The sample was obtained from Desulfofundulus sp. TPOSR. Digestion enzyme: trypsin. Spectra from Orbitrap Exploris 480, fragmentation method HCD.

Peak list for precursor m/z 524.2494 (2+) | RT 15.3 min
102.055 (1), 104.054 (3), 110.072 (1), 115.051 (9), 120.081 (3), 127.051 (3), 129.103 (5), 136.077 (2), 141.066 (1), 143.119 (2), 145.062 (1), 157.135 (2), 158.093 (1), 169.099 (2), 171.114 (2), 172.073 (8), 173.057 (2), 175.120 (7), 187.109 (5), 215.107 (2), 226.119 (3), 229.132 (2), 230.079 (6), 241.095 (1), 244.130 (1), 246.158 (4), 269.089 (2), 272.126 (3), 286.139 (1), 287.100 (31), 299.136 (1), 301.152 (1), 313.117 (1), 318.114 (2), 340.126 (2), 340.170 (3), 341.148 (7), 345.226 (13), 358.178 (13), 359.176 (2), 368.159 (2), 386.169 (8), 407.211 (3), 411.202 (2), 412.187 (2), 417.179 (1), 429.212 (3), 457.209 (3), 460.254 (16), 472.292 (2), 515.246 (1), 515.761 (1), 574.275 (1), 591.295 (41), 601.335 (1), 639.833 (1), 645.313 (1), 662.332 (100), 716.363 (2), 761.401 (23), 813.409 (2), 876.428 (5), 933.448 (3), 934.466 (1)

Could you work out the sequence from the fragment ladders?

The neutral mass is 1046.484 Da for the 2+ precursor at m/z 524.2494.

For the y series, read from the C-terminus and start from water plus a proton (19.018):
y1 175.120: +156.102 = R
y2 246.158: +71.038 = A
y3 345.226: +99.068 = V
y4 460.254: +115.028 = D
y5 591.295: +131.041 = M
y6 662.332: +71.037 = A
y7 761.401: +99.069 = V
y8 876.428: +115.027 = D
y9 933.448: +57.020 = G
From the last y ion to the intact peptide (MH+): 114.04 = a gap consistent with N, or G + G

Take a proton (1.007) as the start and read the b series from the N-terminus:
b? 115.051: +114.044 = a gap consistent with N, or G + G
b? 172.073: +57.022 = G
b? 287.100: +115.027 = D
b? 386.169: +99.069 = V
b? 457.209: +71.040 = A

That gives <gap 114.044>GDVAMDVAR; these steps do not settle the rest.

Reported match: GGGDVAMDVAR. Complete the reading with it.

GG weighs 114.043, for the gap of 114.044.
Whole peptide: calculated 1046.481 Da, measured 1046.484.

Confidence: confident
Peak assignments:
y1 +R 175.120
y2 +A 246.158
y3 +V 345.226
y4 +D 460.254
y5 +M 591.295
y6 +A 662.332
y7 +V 761.401
y8 +D 876.428
y9 +G 933.448
b2 +GG 115.051
b3 +G 172.073
b4 +D 287.100
b5 +V 386.169
b6 +A 457.209
y1-17 158.093
y2-17 229.132
b4-18 269.089
b5-18 368.159
a6 429.212
prec-18^2 515.246
internal VA-28 143.119
internal GD-28 145.062
internal VA 171.114
internal GD 173.057
internal GGD 230.079
internal GDV 272.126
internal DVA 286.139
internal AMD 318.114
internal DVAM 417.179
imm(M) 104.054